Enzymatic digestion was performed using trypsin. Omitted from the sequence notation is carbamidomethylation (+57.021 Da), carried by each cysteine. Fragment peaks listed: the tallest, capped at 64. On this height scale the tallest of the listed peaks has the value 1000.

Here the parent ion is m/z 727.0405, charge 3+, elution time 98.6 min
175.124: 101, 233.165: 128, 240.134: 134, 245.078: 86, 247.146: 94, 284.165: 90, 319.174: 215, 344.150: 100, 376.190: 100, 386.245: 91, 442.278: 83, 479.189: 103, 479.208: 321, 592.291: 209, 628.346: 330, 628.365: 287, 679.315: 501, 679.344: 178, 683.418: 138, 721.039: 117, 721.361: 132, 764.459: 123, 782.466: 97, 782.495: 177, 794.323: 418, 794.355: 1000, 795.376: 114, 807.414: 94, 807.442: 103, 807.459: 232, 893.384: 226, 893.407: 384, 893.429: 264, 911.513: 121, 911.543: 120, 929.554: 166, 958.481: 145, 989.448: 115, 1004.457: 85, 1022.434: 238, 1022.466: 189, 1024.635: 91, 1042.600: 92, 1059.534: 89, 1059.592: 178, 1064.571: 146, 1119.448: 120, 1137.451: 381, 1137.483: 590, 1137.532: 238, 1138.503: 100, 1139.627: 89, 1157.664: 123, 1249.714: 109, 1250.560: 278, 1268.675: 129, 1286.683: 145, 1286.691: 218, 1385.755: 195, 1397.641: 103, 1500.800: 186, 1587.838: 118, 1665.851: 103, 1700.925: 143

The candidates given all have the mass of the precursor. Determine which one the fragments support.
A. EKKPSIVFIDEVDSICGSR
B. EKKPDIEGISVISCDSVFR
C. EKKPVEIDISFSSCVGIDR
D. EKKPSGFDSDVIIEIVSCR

A - EKKPSIVFIDEVDSICGSR.

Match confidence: confident
Interpreted peaks: {"b(2)-18": 240.134, "int DE": 245.078, "int VF": 247.146, "y(3)": 319.174, "int DEV": 344.150, "int FID": 376.190, "b(3)": 386.245, "y(4)": 479.208, "y(5)": 592.291, "y(6)": 679.315, "b(6)": 683.418, "prec-18(3+)": 721.039, "prec-17(3+)": 721.361, "b(7)-18": 764.459, "b(7)": 782.466, "y(7)": 794.355, "y(8)": 893.407, "b(8)-18": 911.543, "b(8)": 929.554, "y(9)-18": 1004.457, "y(9)": 1022.466, "b(9)-18": 1024.635, "y(10)": 1137.483, "b(10)-18": 1139.627, "b(10)": 1157.664, "y(11)": 1250.560, "b(11)-18": 1268.675, "b(11)": 1286.691, "b(12)": 1385.755, "y(12)": 1397.641, "b(13)": 1500.800, "b(14)": 1587.838, "b(15)": 1700.925}